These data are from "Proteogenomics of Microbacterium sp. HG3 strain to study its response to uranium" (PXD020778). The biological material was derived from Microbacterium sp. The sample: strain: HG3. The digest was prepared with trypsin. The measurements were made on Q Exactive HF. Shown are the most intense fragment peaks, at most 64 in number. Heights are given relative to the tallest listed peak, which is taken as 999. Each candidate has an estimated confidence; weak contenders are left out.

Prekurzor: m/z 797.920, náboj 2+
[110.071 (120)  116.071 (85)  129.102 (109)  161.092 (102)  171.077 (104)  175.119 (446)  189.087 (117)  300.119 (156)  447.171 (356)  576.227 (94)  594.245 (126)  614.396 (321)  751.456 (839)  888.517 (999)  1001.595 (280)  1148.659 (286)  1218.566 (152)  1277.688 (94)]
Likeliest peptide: STEEFIHHNLVLR
Reliability: 99%
Chemical formula: C71H111N21O21; Calculated monoisotopic mass: 1593.8263 Da; Backbone bonds with an ion: 7 of 12; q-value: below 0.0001; Measured neutral mass: 1593.825 Da
What each peak is:
[110.071 (120)(Imm-H)  116.071 (85)(none)  129.102 (109)(none)  161.092 (102)(a2)  171.077 (104)(b2-H2O)  175.119 (446)(y1)  189.087 (117)(b2)  300.119 (156)(b3-H2O)  447.171 (356)(b4)  576.227 (94)(b5-H2O)  594.245 (126)(b5)  614.396 (321)(y5)  751.456 (839)(y6)  888.517 (999)(y7)  1001.595 (280)(y8)  1148.659 (286)(y9)  1218.566 (152)(none)  1277.688 (94)(none)]